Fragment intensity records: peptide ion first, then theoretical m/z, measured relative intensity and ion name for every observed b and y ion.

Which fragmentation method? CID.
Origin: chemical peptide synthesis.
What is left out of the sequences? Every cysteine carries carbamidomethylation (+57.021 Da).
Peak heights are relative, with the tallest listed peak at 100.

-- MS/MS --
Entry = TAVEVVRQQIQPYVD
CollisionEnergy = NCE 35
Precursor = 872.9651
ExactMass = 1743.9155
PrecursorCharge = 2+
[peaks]
272.160 : 1 b3
378.224 : 1 b7^2
396.177 : 1 y3
401.203 : 1 b4
442.253 : 1 b8^2
493.229 : 52 y4
500.271 : 1 b5
506.283 : 1 b9^2
562.825 : 2 b10^2
599.340 : 2 b6
621.288 : 15 y5
623.333 : 1 y10^2
626.854 : 4 b11^2
675.380 : 2 b12^2
734.372 : 3 y6
737.388 : 1 y12^2
755.441 : 4 b7
756.912 : 28 b13^2
806.446 : 74 b14^2
822.441 : 1 y14^2
862.430 : 1 y7
883.500 : 2 b8
990.489 : 3 y8
1011.558 : 6 b9
1124.642 : 33 b10
1146.590 : 4 y9
1245.659 : 1 y10
1252.701 : 100 b11
1344.727 : 1 y11
1349.754 : 1 b12
1473.770 : 1 y12
1512.817 : 1 b13

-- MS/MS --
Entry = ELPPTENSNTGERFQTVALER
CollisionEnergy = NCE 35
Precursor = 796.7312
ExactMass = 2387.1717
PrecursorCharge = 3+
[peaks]
243.134 : 2 b2
294.179 : 1 y5^2
304.162 : 3 y2
340.187 : 4 b3
344.703 : 1 y6^2
408.732 : 3 y7^2
417.246 : 1 y3
437.239 : 2 b4
482.267 : 1 y8^2
488.283 : 3 y4
538.287 : 1 b5
560.317 : 7 y9^2
587.351 : 5 y5
624.838 : 5 y10^2
653.349 : 10 y11^2
667.330 : 6 b6
688.399 : 8 y6
713.334 : 2 b13^2
760.894 : 20 y13^2
781.373 : 15 b7
804.410 : 7 y14^2
816.457 : 3 y7
850.897 : 5 b15^2
861.432 : 45 y15^2
901.421 : 1 b16^2
925.953 : 22 y16^2
963.526 : 2 y8
976.477 : 7 y17^2
982.448 : 2 b9
986.474 : 4 b18^2
1025.003 : 71 y18^2
1043.016 : 2 b19^2
1073.530 : 100 y19^2
1083.495 : 1 b10
1107.537 : 3 b20^2
1119.627 : 2 y9
1140.517 : 1 b11
1248.670 : 1 y10
1269.559 : 1 b12
1305.691 : 1 y11
1406.739 : 1 y12

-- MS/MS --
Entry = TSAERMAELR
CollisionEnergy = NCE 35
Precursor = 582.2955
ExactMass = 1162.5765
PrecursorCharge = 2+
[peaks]
175.119 : 6 y1
189.087 : 1 b2
260.124 : 1 b3
273.138 : 1 b5^2
288.203 : 71 y2
310.165 : 1 y5^2
374.176 : 1 b7^2
388.216 : 17 y6^2
389.167 : 1 b4
417.246 : 3 y3
438.698 : 1 b8^2
452.737 : 5 y7^2
488.256 : 15 y8^2
488.283 : 15 y4
495.240 : 2 b9^2
531.772 : 4 y9^2
545.268 : 5 b5
619.323 : 7 y5
676.308 : 6 b6
747.345 : 7 b7
775.424 : 2 y6
876.388 : 100 b8
904.467 : 2 y7
975.504 : 2 y8
989.472 : 11 b9
1062.536 : 1 y9

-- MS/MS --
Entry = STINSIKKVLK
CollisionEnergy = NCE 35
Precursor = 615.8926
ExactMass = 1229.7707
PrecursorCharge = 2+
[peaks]
189.087 : 7 b2
260.197 : 31 y2
302.171 : 5 b3
308.231 : 1 y5^2
359.265 : 24 y3
408.289 : 4 y7^2
416.214 : 9 b4
465.311 : 46 y8^2
486.298 : 21 b9^2
487.360 : 53 y4
503.246 : 10 b5
521.853 : 100 y9^2
542.840 : 64 b10^2
572.377 : 37 y10^2
615.455 : 1 y5
616.330 : 1 b6
728.539 : 34 y6
744.425 : 5 b7
815.571 : 59 y7
872.520 : 29 b8
929.614 : 59 y8
971.588 : 62 b9
1042.698 : 16 y9
1084.672 : 87 b10

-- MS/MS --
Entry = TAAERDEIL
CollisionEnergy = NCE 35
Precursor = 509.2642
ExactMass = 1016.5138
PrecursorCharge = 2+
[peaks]
173.092 : 9 b2
244.129 : 2 b3
245.186 : 10 y2
265.140 : 1 b5^2
322.654 : 1 b6^2
373.172 : 3 b4
374.229 : 1 y3
387.175 : 6 b7^2
423.222 : 7 y7^2
443.717 : 100 b8^2
458.740 : 2 y8^2
489.255 : 1 y4
529.273 : 3 b5
644.300 : 2 b6
645.357 : 5 y5
773.342 : 34 b7
774.399 : 18 y6
845.436 : 37 y7
886.427 : 48 b8
916.473 : 1 y8

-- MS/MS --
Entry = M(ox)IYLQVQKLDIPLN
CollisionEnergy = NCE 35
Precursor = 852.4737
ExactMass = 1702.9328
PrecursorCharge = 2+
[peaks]
246.145 : 1 y2
261.127 : 1 b2
343.198 : 45 y3
406.747 : 1 y7^2
424.190 : 1 b3
456.282 : 3 y4
520.311 : 1 y9^2
537.274 : 1 b4
567.323 : 1 b9^2
571.309 : 1 y5
584.340 : 1 y10^2
624.836 : 3 b10^2
640.882 : 1 y11^2
665.333 : 2 b5
681.378 : 2 b11^2
684.393 : 2 y6
722.414 : 1 y12^2
729.905 : 6 b12^2
764.401 : 3 b6
786.447 : 4 b13^2
812.488 : 3 y7
892.460 : 2 b7
940.546 : 2 y8
1020.555 : 2 b8
1039.615 : 2 y9
1133.639 : 3 b9
1167.673 : 1 y10
1248.666 : 6 b10
1280.757 : 1 y11
1361.750 : 100 b11
1443.821 : 1 y12
1458.802 : 1 b12
1571.887 : 1 b13

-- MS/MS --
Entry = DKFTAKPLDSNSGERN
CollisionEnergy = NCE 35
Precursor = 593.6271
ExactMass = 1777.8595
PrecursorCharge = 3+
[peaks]
196.102 : 1 b3^2
209.606 : 9 y3^2
238.117 : 1 y4^2
244.129 : 18 b2
282.145 : 1 b5^2
289.162 : 5 y2
338.654 : 1 y6^2
346.192 : 2 b6^2
382.170 : 1 y7^2
391.198 : 27 b3
394.719 : 1 b7^2
418.204 : 3 y3
439.684 : 1 y8^2
451.261 : 4 b8^2
475.226 : 28 y4
492.245 : 9 b4
496.226 : 1 y9^2
544.752 : 22 y10^2
552.290 : 5 b10^2
562.258 : 30 y5
563.282 : 16 b5
608.799 : 17 y11^2
609.312 : 21 b11^2
652.828 : 9 b12^2
676.301 : 13 y6
681.338 : 1 b13^2
691.377 : 9 b6
694.842 : 100 y13^2
763.333 : 34 y7
788.430 : 1 b7
823.910 : 3 b15^2
832.424 : 1 y15^2
878.360 : 14 y8
901.514 : 3 b8
991.444 : 3 y9
1016.541 : 3 b9
1088.497 : 39 y10
1103.573 : 1 b10
1216.592 : 1 y11
1217.616 : 1 b11
1287.629 : 1 y12
1304.648 : 1 b12
1361.670 : 1 b13
1388.676 : 1 y13

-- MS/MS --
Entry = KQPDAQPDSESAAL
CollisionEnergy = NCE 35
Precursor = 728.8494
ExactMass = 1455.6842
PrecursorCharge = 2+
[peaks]
203.139 : 1 y2
257.161 : 2 b2
274.176 : 1 y3
354.214 : 1 b3
361.208 : 2 y4
383.198 : 1 b7^2
469.241 : 3 b4
484.228 : 1 b9^2
490.251 : 1 y5
540.278 : 13 b5
548.749 : 1 b10^2
577.283 : 2 y6
592.265 : 2 b11^2
627.784 : 30 b12^2
663.302 : 100 b13^2
668.336 : 52 b6
692.310 : 1 y7
765.389 : 1 b7
789.362 : 57 y8
880.416 : 5 b8
917.421 : 8 y9
967.448 : 3 b9
988.458 : 3 y10
1096.491 : 7 b10
1103.485 : 1 y11
1183.523 : 5 b11
1200.538 : 19 y12
1254.560 : 11 b12
1325.597 : 1 b13
1328.596 : 1 y13